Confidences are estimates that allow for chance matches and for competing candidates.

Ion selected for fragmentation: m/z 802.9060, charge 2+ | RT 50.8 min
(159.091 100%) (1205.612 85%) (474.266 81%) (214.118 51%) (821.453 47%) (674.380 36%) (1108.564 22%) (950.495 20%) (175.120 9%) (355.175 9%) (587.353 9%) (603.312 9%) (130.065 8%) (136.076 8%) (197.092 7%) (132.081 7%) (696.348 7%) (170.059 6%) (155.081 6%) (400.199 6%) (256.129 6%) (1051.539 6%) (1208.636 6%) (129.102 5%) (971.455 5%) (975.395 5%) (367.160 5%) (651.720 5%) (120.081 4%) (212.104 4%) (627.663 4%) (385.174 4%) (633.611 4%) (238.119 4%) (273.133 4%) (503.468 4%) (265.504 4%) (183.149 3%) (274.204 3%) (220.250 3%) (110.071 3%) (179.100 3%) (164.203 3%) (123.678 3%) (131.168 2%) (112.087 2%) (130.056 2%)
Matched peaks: 474.27: y5, 587.35: y6 +L, 674.38: y7 +S, 821.45: y8 +F, 950.50: y9 +E, 1051.54: y10 +T, 1108.56: y11 +G, 1205.61: y12 +P, 214.12: b2 +VN, 400.20: b3 +W, 197.09: b2-NH3, 238.12: internal PGT-H2O, 256.13: internal PGT, 385.17: internal PGTE, 120.08: immonium F, 159.09: immonium W
Best match: VNWPGTEFSLPTTGV
Confidence: 0.90
Runners-up: n/a
Mods: none | Elemental formula: C74H109N17O23 | Calculated monoisotopic mass: 1603.7882 Da | Intensity explained: 76% | Bond coverage: 9 of 14 | From protein: Endoplasmic reticulum lectin 1 (ERLEC1, Q96DZ1) | Neutral mass: 1603.797 Da | Residues the ladder does not order: V1-N2, P11-V15

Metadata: Biological source: Homo sapiens. MS2 fragmentation method: HCD.